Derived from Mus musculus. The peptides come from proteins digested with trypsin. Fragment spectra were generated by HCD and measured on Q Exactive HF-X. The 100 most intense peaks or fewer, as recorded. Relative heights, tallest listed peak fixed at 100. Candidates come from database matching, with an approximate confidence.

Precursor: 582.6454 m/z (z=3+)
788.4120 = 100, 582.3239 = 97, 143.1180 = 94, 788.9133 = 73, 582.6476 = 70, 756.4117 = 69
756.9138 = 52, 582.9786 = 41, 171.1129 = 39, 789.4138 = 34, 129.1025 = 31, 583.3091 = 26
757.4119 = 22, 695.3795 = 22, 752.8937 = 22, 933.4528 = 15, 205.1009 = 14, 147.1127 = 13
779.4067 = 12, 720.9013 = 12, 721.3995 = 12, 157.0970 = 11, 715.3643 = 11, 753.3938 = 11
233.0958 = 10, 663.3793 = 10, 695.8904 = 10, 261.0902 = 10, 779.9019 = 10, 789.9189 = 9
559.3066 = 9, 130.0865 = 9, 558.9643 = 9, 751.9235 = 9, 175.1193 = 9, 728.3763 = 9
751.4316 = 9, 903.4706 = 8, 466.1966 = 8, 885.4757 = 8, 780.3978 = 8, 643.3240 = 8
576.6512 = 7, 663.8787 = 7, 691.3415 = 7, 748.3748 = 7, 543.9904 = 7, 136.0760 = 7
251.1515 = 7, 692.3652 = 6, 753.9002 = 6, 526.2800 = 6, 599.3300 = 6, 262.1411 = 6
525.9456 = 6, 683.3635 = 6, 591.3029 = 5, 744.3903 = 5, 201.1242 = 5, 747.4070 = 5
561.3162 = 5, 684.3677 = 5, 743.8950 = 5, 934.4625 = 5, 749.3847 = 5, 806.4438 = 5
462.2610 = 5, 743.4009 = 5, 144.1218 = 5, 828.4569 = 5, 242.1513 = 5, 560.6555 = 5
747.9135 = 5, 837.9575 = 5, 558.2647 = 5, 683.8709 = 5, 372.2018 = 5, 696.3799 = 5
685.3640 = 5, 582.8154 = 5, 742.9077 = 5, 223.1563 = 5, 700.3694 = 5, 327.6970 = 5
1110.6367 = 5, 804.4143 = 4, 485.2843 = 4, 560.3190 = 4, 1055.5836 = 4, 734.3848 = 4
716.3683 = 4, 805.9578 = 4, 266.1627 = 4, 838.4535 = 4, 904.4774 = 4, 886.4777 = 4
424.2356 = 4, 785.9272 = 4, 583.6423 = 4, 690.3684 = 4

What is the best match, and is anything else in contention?
1) AVADAIRTSLGPKGM[+15.9949]DK, probability 99%

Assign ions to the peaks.
- y1-18, 129.1025
- y1-17, 130.0865
- a2, 143.1180
- a2 isotope, 144.1218
- y1, 147.1127
- b2, 171.1129
- int(SL), 201.1242
- b3, 242.1513
- y2, 262.1411
- y4, 466.1966
- y15^3+, 525.9456
- y15^3+ isotope, 526.2800
- y16^3+, 558.9643
- parent-64^3+, 561.3162
- parent-18^3+, 576.6512
- parent^3+, 582.6476
- parent^3+ isotope, 582.9786
- parent^3+ 2nd isotope, 583.3091
- parent^3+ 3rd isotope, 583.6423
- y13-64^2+, 663.3793
- y13-64^2+ isotope, 663.8787
- y7-64, 684.3677
- y6, 691.3415
- y13^2+, 695.3795
- b15-17^2+, 734.3848
- b15^2+, 742.9077
- y14-18^2+, 743.8950
- y14-17^2+, 744.3903
- y7, 748.3748
- y7 isotope, 749.3847
- y14^2+, 752.8937
- y14^2+ isotope, 753.3938
- y14^2+ 2nd isotope, 753.9002
- y15-64^2+, 756.4117
- y15-64^2+ isotope, 756.9138
- y15-64^2+ 2nd isotope, 757.4119
- y15-18^2+, 779.4067
- y15-18^2+ isotope, 779.9019
- y15-18^2+ 2nd isotope, 780.3978
- y15^2+, 788.4120
- y15^2+ isotope, 788.9133
- y15^2+ 2nd isotope, 789.4138
- y15^2+ 3rd isotope, 789.9189
- y16^2+, 837.9575
- y16^2+ isotope, 838.4535
- b9, 885.4757
- b9 isotope, 886.4777
- b11, 1055.5836
Looks chimeric with: TMENVESLDK (2+, m/z 583.27): b2 233.0958, y5 591.3029, y6 690.3684, y7 804.4143, y8 933.4528